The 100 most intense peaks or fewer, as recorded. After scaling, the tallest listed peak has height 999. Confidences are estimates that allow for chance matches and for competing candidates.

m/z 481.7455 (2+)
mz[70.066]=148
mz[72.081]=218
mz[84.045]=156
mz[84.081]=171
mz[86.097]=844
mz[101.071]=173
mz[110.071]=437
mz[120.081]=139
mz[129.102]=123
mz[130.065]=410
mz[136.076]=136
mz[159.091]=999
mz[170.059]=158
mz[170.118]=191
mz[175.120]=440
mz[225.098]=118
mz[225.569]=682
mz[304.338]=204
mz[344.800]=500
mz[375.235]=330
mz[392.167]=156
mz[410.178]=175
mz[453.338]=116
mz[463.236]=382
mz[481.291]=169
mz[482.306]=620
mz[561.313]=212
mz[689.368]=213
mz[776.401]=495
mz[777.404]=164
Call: WSQWSLR
Reliability: near certain
Alternative assignments: none close
Elemental formula: C45H63N13O11
Precursor error: -0.6 ppm
Share of listed intensity explained: 43%
Bonds covered: 5 of 6
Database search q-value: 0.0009
Protein's organism: Homo sapiens
Observed mass: 961.476 Da
Order taken from the database: S5-L6
Interpreted peaks: {"175.120": "y1", "375.235": "y3", "561.313": "y4", "689.368": "y5", "776.401": "y6", "84.045": "immonium Q-17", "86.097": "immonium L/I", "101.071": "immonium Q", "159.091": "immonium W", "777.404": "y6 13C"}

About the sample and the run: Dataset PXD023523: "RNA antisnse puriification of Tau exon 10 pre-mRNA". Taxonomy: Homo sapiens. Sample conditions: strain: SH-SY5Y; material: cells; genotype: stably expressing Tau minigene; treatment: Tau minigene pre-mRNA probe pull-down; extract: RNA antisense purification after UV crosslinking. The enzyme used for digestion was trypsin. Instrument: Q Exactive HF (fragmentation by HCD).